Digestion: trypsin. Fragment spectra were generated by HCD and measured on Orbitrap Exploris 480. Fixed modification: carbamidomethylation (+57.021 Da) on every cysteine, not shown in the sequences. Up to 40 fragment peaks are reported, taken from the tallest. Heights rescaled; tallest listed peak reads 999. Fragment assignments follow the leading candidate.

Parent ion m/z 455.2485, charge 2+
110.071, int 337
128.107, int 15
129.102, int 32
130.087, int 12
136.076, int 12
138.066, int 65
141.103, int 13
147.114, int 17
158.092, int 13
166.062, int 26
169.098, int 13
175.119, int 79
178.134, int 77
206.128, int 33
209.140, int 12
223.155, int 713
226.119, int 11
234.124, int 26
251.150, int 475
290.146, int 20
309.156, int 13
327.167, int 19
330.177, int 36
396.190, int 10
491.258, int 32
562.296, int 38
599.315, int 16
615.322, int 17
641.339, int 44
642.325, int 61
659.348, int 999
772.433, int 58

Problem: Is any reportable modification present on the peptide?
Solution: No modifications to list.

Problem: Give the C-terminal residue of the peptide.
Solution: It is arginine (R).

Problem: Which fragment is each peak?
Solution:
m/z 175.12: y1
m/z 491.26: y5
m/z 562.30: y6
m/z 659.35: y7
m/z 330.18: y7^2
m/z 772.43: y8
m/z 251.15: b2
m/z 158.09: y1-NH3
m/z 641.34: y7-H2O
m/z 642.33: y7-NH3
m/z 223.16: a2
m/z 141.10: PA-CO internal
m/z 169.10: PA internal
m/z 226.12: PAG internal
m/z 327.17: PAGT internal
m/z 110.07: immonium H

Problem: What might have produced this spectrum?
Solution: HLPAGTSAR, confident